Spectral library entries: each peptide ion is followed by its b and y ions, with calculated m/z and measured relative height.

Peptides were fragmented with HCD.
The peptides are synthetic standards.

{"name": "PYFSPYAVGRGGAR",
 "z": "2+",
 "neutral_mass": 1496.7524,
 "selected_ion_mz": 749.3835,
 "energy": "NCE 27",
 "Mz": [175.119, 261.123, 360.199, 408.192, 495.224, 502.275, 545.791, 619.325, 1003.543, 1090.575, 1237.644, 1323.648],
 "h": [64, 100, 31, 69, 67, 44, 44, 54, 70, 23, 22, 47],
 "assignment": ["y1", "b2", "y4", "b3", "b4", "y10^2", "y11^2", "y12^2", "y10", "y11", "y12", "b13"]}

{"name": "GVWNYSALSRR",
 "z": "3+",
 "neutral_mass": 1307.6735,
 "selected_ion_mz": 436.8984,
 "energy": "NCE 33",
 "Mz": [157.097, 175.119, 266.172, 301.690, 331.220, 345.206, 426.738, 483.759, 531.336, 567.788, 576.799, 602.373, 689.405, 852.469, 978.468],
 "h": [8, 16, 2, 3, 2, 10, 18, 45, 2, 4, 100, 2, 3, 2, 2],
 "assignment": ["b2", "y1", "y4^2", "y5^2", "y2", "y6^2", "y7^2", "y8^2", "y4", "b10^2", "y9^2", "y5", "y6", "y7", "b9"]}

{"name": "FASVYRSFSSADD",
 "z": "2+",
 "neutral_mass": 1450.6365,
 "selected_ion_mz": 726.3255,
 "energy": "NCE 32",
 "Mz": [134.045, 219.113, 249.072, 306.145, 320.109, 405.213, 407.141, 494.173, 523.259, 724.378, 811.410, 884.374, 958.478, 1045.510, 1047.438, 1132.542, 1146.506, 1203.579, 1233.538, 1304.575, 1318.606],
 "h": [32, 100, 98, 40, 13, 3, 7, 5, 2, 16, 11, 17, 22, 23, 63, 24, 19, 27, 82, 16, 5],
 "assignment": ["y1", "b2", "y2", "b3", "y3", "b4", "y4", "y5", "b9^2", "b6", "b7", "y8", "b8", "b9", "y9", "b10", "y10", "b11", "y11", "y12", "b12"]}

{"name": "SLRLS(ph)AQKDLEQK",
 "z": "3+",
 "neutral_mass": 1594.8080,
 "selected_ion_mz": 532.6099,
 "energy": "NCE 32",
 "Mz": [147.113, 201.123, 259.153, 275.171, 357.224, 380.714, 404.214, 470.309, 480.261, 517.298, 540.266, 632.325, 698.353, 725.359, 760.420, 836.403, 964.498],
 "h": [59, 30, 5, 37, 20, 22, 11, 7, 9, 25, 7, 100, 5, 10, 51, 9, 6],
 "assignment": ["y1", "b2", "y4^2", "y2", "b3", "y6^2", "y3", "b4", "y8^2", "y4", "b9^2", "y5", "y11^2", "b12^2", "y6", "b7", "b8"]}

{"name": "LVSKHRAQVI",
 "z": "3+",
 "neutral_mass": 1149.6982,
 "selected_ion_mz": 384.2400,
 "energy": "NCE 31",
 "Mz": [132.102, 213.160, 231.170, 300.192, 361.227, 362.217, 396.746, 426.264, 460.775, 469.780, 510.309, 519.314, 565.346, 586.367, 723.426, 792.484, 851.521, 920.542, 938.553],
 "h": [46, 28, 11, 3, 4, 15, 4, 12, 100, 50, 30, 37, 2, 13, 48, 3, 3, 8, 3],
 "assignment": ["y1", "b2", "y2", "b3", "b6^2", "y6^2", "b7^2", "y7^2", "b8^2", "y8^2", "b9^2", "y9^2", "b5", "y5", "y6", "b7", "y7", "b8", "y8"]}

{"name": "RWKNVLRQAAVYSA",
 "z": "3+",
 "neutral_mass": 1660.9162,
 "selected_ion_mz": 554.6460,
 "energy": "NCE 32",
 "Mz": [177.087, 340.150, 399.243, 477.293, 576.841, 612.360, 661.894, 743.425, 786.942],
 "h": [41, 4, 4, 1, 3, 35, 100, 60, 9],
 "assignment": ["y2", "y3", "b6^2", "b7^2", "b9^2", "b10^2", "b11^2", "b12^2", "b13^2"]}

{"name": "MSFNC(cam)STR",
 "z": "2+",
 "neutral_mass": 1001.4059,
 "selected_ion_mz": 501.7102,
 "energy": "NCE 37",
 "Mz": [175.119, 219.080, 262.118, 276.167, 319.140, 363.199, 366.148, 523.229, 637.272, 784.341, 871.373],
 "h": [27, 20, 8, 9, 1, 19, 1, 44, 82, 69, 100],
 "assignment": ["y1", "b2", "y4^2", "y2", "y5^2", "y3", "b3", "y4", "y5", "y6", "y7"]}

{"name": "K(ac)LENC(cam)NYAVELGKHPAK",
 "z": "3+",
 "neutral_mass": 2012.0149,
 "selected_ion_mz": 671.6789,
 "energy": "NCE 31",
 "Mz": [147.113, 284.197, 315.203, 375.735, 413.239, 452.262, 482.713, 637.378, 743.877, 750.462, 800.899, 801.356, 865.420, 879.505, 921.962, 964.419, 978.573, 1049.610],
 "h": [16, 32, 59, 9, 13, 13, 30, 45, 31, 26, 43, 58, 100, 39, 54, 11, 53, 52],
 "assignment": ["y1", "b2", "y3", "y7^2", "b3", "y4", "b7^2", "y6", "y13^2", "y7", "y14^2", "b6", "y15^2", "y8", "y16^2", "b7", "y9", "y10"]}

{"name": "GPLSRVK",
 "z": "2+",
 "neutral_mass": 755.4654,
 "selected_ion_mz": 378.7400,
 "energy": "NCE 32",
 "Mz": [147.113, 155.081, 350.229, 402.282, 489.314, 511.299, 602.398],
 "h": [5, 41, 26, 5, 86, 7, 100],
 "assignment": ["y1", "b2", "y6^2", "y3", "y4", "b5", "y5"]}

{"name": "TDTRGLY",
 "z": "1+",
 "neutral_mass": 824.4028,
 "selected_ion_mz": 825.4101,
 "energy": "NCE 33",
 "Mz": [182.081, 217.082, 318.130, 474.231, 508.288, 531.252, 609.336, 644.336],
 "h": [2, 3, 1, 5, 2, 1, 100, 3],
 "assignment": ["y1", "b2", "b3", "b4", "y4", "b5", "y5", "b6"]}

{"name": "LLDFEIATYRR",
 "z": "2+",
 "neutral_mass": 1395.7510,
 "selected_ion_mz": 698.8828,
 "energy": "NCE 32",
 "Mz": [175.119, 227.175, 331.220, 333.688, 342.202, 390.230, 454.751, 489.271, 494.283, 528.285, 585.799, 595.331, 618.313, 642.341, 666.368, 731.397, 779.452, 802.435, 908.495, 1055.563, 1170.590, 1222.647],
 "h": [26, 12, 2, 1, 19, 17, 3, 3, 2, 100, 18, 4, 7, 12, 10, 1, 8, 1, 4, 3, 7, 8],
 "assignment": ["y1", "b2", "y2", "y5^2", "b3", "y6^2", "y7^2", "b4", "y3", "y8^2", "y9^2", "y4", "b5", "y10^2", "y5", "b6", "y6", "b7", "y7", "y8", "y9", "b10"]}

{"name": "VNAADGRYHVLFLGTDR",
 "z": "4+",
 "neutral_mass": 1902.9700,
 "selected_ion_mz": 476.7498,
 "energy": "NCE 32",
 "Mz": [175.119, 214.119, 281.153, 285.156, 290.146, 328.826, 391.194, 448.215, 471.220, 486.261, 492.736, 529.293, 542.270, 561.299, 564.294, 598.812, 602.308, 708.367, 717.386, 774.900, 810.418, 821.452, 845.937, 847.406, 920.520, 984.465, 1220.642],
 "h": [28, 18, 3, 5, 4, 1, 10, 100, 4, 2, 55, 2, 18, 60, 4, 9, 5, 81, 19, 19, 24, 42, 6, 3, 6, 8, 1],
 "assignment": ["y1", "b2", "y5^2", "b3", "y2", "b9^3", "y3", "y4", "b5", "b13^3", "b9^2", "y9^2", "b10^2", "y5", "y15^3", "b11^2", "y16^3", "y6", "y12^2", "y13^2", "y14^2", "y7", "y15^2", "b8", "y8", "b9", "y10"]}